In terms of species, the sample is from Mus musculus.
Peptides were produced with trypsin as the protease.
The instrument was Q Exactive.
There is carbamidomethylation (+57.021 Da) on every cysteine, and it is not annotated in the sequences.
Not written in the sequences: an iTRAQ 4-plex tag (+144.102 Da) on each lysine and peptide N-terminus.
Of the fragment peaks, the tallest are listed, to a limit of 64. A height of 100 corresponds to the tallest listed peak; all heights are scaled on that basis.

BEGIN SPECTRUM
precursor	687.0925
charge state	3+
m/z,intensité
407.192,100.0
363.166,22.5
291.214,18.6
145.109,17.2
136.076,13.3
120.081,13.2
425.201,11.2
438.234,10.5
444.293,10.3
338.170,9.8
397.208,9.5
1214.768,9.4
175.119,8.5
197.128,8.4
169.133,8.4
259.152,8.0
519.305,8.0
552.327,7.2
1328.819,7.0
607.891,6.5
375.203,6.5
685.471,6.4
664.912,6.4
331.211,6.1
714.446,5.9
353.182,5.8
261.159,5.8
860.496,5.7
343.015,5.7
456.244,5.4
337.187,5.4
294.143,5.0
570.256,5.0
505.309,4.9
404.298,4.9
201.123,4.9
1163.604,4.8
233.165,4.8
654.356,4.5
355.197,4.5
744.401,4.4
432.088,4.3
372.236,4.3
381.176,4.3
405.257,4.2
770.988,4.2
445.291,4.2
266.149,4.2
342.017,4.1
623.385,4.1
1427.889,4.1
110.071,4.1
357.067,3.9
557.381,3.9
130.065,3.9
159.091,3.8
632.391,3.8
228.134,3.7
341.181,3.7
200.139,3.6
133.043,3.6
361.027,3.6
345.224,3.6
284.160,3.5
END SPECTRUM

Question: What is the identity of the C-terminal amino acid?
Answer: That is lysine (K).

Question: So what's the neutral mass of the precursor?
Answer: The expression (m/z − 1.00728) × 3 evaluates to 2058.256 Da.

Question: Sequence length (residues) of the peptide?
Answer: The peptide is 15 residues long.

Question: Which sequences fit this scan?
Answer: NLFIVNPYLRPALLK
Probability correct: 99%
Also possible: -

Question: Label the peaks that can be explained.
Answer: {"y(1)+": 291.214, "y(2)+": 404.298, "y(5)+": 685.471, "y(9)+": 1214.768, "y(9)++": 607.891, "y(10)+": 1328.819, "y(10)++": 664.912, "y(11)+": 1427.889, "y(11)++": 714.446, "y(12)++": 770.988, "b(1)+": 259.152, "b(2)+": 372.236, "b(3)+": 519.305, "b(4)+": 632.391, "F immonium": 120.081, "Y immonium": 136.076, "tag ion": 145.109}

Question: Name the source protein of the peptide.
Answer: Dynein, axonemal, heavy chain 6 (Dnah6, E9Q0B6), residues 301 to 315.

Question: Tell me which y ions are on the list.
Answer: y1, y2, y5, y9, y10, y11 and y12.

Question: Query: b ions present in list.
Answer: b1, b2, b3 and b4.

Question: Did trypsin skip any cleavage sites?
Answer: None.